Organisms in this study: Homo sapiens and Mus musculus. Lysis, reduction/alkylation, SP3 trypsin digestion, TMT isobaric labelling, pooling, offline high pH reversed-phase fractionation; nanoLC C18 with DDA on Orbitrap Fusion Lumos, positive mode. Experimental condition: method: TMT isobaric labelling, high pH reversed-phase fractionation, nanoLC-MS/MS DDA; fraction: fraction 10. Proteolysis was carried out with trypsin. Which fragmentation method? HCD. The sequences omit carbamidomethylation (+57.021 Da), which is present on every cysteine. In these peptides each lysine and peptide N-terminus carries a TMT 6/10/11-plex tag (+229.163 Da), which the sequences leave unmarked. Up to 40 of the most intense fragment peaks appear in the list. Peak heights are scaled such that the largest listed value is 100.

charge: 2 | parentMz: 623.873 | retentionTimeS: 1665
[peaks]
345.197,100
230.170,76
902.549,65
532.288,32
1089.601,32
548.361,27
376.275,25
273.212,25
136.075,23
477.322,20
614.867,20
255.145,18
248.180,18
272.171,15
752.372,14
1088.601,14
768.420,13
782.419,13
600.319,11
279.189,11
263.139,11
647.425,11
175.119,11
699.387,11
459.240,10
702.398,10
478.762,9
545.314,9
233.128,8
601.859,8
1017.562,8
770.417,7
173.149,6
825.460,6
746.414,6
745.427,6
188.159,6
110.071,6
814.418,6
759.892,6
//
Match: DPGTVATK
Confidence in the match: almost certain
PTMs: only the fixed ones
Elemental formula: C49[13C]8H97N11[15N]2O17
Calculated monoisotopic mass: 1245.7334 Da
Bonds covered: 5 of 7
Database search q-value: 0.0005
Organism: Mus musculus
Precursor neutral mass: 1245.731 Da
Order taken from the database: P2-T4
Interpreted peaks: whole tag (230.170) | b1 (345.197) | y1 (376.275) | y2 (477.322) | y3 (548.361) | b4 (600.319) | precursor-H2O++ (614.867) | y4 (647.425) | b5 (699.387) | b6 (770.417) | y7 (902.549)